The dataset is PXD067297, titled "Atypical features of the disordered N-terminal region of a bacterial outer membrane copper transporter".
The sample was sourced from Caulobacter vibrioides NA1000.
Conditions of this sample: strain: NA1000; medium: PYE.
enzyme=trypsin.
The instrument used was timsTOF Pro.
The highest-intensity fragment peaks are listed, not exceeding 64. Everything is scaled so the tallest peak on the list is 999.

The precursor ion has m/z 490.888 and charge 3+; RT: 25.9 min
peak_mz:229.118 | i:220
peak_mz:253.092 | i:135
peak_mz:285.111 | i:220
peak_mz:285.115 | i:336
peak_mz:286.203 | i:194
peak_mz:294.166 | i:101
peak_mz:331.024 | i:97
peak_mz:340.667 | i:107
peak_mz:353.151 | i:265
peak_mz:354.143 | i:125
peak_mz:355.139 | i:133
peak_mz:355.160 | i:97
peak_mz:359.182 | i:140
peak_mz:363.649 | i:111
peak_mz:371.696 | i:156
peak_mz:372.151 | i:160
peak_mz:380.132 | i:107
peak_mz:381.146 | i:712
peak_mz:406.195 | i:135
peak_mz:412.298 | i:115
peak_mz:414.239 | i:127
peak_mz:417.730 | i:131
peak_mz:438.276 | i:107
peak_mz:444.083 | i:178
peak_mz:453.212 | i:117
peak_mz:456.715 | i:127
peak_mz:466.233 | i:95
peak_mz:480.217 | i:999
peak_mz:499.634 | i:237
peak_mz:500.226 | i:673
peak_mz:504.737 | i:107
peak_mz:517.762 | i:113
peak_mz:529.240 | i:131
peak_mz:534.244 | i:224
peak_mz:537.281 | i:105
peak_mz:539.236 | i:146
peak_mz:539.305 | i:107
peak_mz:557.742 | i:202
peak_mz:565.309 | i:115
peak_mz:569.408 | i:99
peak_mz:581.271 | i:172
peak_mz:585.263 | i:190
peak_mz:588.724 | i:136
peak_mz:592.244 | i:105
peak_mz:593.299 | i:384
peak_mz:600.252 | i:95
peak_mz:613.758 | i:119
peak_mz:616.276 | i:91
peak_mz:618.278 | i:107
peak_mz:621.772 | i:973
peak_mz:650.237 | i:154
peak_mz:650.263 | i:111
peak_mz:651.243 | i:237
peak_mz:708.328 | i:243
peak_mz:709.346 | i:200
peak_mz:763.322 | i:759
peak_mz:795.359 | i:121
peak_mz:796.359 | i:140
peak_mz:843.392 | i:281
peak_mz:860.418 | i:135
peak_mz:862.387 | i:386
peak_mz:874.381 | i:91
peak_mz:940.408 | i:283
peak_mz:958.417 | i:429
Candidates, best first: {"DLGADHVIDYSHE": 0.99}
Mods: none | Elemental formula: C63H91N17O24 | Explained intensity: 31% | Backbone bonds with an ion: 8 of 12 | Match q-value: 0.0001 | Source protein: Quinone oxidoreductase (qor, A0A0H3CEK4) | Location: 180-192 | Specificity: one end was not made by the enzyme | Order not fixed by the main ion series: D1-L2, G3-A4, D9-Y10, H12-E13
Marked peaks:
peak_mz:229.118 | i:220 | assignment:b2
peak_mz:253.092 | i:135 | assignment:unassigned
peak_mz:285.111 | i:220 | assignment:unassigned
peak_mz:285.115 | i:336 | assignment:y2
peak_mz:286.203 | i:194 | assignment:unassigned
peak_mz:294.166 | i:101 | assignment:unassigned
peak_mz:331.024 | i:97 | assignment:unassigned
peak_mz:340.667 | i:107 | assignment:unassigned
peak_mz:353.151 | i:265 | assignment:unassigned
peak_mz:354.143 | i:125 | assignment:y3-H2O
peak_mz:355.139 | i:133 | assignment:unassigned
peak_mz:355.160 | i:97 | assignment:unassigned
peak_mz:359.182 | i:140 | assignment:unassigned
peak_mz:363.649 | i:111 | assignment:unassigned
peak_mz:371.696 | i:156 | assignment:unassigned
peak_mz:372.151 | i:160 | assignment:y3
peak_mz:380.132 | i:107 | assignment:unassigned
peak_mz:381.146 | i:712 | assignment:unassigned
peak_mz:406.195 | i:135 | assignment:unassigned
peak_mz:412.298 | i:115 | assignment:unassigned
peak_mz:414.239 | i:127 | assignment:unassigned
peak_mz:417.730 | i:131 | assignment:unassigned
peak_mz:438.276 | i:107 | assignment:unassigned
peak_mz:444.083 | i:178 | assignment:unassigned
peak_mz:453.212 | i:117 | assignment:unassigned
peak_mz:456.715 | i:127 | assignment:unassigned
peak_mz:466.233 | i:95 | assignment:unassigned
peak_mz:480.217 | i:999 | assignment:unassigned
peak_mz:499.634 | i:237 | assignment:unassigned
peak_mz:500.226 | i:673 | assignment:y8^2
peak_mz:504.737 | i:107 | assignment:unassigned
peak_mz:517.762 | i:113 | assignment:unassigned
peak_mz:529.240 | i:131 | assignment:unassigned
peak_mz:534.244 | i:224 | assignment:unassigned
peak_mz:537.281 | i:105 | assignment:unassigned
peak_mz:539.236 | i:146 | assignment:unassigned
peak_mz:539.305 | i:107 | assignment:unassigned
peak_mz:557.742 | i:202 | assignment:y9^2
peak_mz:565.309 | i:115 | assignment:unassigned
peak_mz:569.408 | i:99 | assignment:unassigned
peak_mz:581.271 | i:172 | assignment:unassigned
peak_mz:585.263 | i:190 | assignment:unassigned
peak_mz:588.724 | i:136 | assignment:unassigned
peak_mz:592.244 | i:105 | assignment:unassigned
peak_mz:593.299 | i:384 | assignment:unassigned
peak_mz:600.252 | i:95 | assignment:unassigned
peak_mz:613.758 | i:119 | assignment:unassigned
peak_mz:616.276 | i:91 | assignment:unassigned
peak_mz:618.278 | i:107 | assignment:unassigned
peak_mz:621.772 | i:973 | assignment:y11^2
peak_mz:650.237 | i:154 | assignment:y5
peak_mz:650.263 | i:111 | assignment:unassigned
peak_mz:651.243 | i:237 | assignment:unassigned
peak_mz:708.328 | i:243 | assignment:b7
peak_mz:709.346 | i:200 | assignment:unassigned
peak_mz:763.322 | i:759 | assignment:y6
peak_mz:795.359 | i:121 | assignment:unassigned
peak_mz:796.359 | i:140 | assignment:unassigned
peak_mz:843.392 | i:281 | assignment:unassigned
peak_mz:860.418 | i:135 | assignment:unassigned
peak_mz:862.387 | i:386 | assignment:y7
peak_mz:874.381 | i:91 | assignment:unassigned
peak_mz:940.408 | i:283 | assignment:unassigned
peak_mz:958.417 | i:429 | assignment:unassigned